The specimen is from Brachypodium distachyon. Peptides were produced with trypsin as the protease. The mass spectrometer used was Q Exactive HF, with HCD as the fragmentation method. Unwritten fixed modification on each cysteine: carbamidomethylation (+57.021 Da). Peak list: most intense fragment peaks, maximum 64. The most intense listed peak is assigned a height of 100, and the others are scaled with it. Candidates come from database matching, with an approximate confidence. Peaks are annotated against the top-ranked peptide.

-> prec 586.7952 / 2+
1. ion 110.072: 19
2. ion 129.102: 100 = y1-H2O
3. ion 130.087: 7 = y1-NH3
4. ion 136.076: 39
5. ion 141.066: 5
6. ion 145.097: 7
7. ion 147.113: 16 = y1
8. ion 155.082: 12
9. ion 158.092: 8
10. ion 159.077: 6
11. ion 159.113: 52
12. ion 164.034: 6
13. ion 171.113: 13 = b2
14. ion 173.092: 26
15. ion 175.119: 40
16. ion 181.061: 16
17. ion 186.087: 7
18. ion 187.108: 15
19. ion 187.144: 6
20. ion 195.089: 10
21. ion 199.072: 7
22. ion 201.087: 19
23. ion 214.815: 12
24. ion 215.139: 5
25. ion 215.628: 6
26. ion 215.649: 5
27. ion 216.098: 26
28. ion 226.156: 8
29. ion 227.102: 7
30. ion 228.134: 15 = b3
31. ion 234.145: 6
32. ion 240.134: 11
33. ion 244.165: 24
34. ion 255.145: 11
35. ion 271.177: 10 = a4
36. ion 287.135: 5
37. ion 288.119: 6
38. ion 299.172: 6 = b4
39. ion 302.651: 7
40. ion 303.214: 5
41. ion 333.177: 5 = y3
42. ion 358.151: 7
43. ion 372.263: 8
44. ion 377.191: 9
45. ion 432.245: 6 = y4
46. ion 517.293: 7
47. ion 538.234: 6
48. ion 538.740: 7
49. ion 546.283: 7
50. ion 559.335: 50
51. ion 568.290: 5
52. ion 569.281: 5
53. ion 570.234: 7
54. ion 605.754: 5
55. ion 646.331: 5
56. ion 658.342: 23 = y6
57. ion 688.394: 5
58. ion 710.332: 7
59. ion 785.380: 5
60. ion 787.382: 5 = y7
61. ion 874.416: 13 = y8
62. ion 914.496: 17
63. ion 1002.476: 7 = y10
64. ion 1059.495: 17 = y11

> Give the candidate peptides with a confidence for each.
IGGASEPEVGEK
Confidence: confident

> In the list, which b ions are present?
b2, b3 and b4.

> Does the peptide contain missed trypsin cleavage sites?
No site was missed.

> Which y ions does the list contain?
y1, y3, y4, y6, y7, y8, y10 and y11.